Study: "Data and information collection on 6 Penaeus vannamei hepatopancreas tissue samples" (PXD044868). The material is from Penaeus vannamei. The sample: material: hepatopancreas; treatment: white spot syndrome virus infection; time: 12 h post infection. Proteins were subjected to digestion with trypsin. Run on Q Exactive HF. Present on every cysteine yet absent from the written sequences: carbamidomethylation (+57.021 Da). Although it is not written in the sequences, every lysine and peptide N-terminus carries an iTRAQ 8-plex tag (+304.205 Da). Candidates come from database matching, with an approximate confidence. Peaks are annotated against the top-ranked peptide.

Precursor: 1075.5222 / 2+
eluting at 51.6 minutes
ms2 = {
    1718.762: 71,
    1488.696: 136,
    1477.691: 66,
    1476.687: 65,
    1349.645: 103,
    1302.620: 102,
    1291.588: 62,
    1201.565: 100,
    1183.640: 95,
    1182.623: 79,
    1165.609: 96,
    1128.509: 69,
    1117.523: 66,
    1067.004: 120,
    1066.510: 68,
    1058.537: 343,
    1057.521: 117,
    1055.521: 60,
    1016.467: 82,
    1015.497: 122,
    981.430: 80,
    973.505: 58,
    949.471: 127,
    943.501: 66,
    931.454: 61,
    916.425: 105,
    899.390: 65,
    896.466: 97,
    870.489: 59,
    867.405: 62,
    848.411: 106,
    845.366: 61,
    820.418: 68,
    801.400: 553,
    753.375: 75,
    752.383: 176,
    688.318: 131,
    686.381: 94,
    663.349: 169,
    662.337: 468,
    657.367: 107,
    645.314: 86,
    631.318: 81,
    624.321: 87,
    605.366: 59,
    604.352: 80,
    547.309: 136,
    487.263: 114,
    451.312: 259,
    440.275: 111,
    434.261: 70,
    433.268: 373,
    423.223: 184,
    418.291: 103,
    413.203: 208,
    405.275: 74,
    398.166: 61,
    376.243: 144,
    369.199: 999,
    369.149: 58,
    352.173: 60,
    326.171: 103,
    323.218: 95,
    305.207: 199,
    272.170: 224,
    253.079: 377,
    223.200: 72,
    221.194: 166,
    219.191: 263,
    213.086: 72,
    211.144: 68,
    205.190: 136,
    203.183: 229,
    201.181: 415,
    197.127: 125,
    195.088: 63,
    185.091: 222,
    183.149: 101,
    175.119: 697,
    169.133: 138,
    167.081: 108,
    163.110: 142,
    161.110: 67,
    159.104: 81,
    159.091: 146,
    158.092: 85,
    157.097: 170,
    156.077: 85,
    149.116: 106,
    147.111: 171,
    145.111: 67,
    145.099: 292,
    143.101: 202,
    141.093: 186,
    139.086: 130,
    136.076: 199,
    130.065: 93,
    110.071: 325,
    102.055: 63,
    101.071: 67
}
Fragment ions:
- 175.119: y1
- 369.199: y3
- 688.318: y6
- 801.400: y7
- 916.425: y8
- 1015.497: y9
- 1201.565: y10
- 1302.620: y11
- 1488.696: y12
- 433.268: b1
- 547.309: b2
- 662.337: b3
- 848.411: b4
- 949.471: b5
- 1349.645: b8
- 158.092: y1-NH3
- 352.173: y3-NH3
- 899.390: y8-NH3
- 645.314: b3-NH3
- 931.454: b5-H2O
- 1117.523: b6-H2O
- 405.275: a1
- 820.418: a4
- 1066.510: p-H2O^2+
- 1067.004: p-NH3^2+
- 101.071: imm Q
- 110.071: imm H
- 159.091: imm W
Shortlist:
  QNDWTWVDLGFDGHR - 0.99
Modifications: only the fixed ones | Chemical formula: C90[13C]7H136N27[15N]O28 | Precursor mass error: +0.7 ppm | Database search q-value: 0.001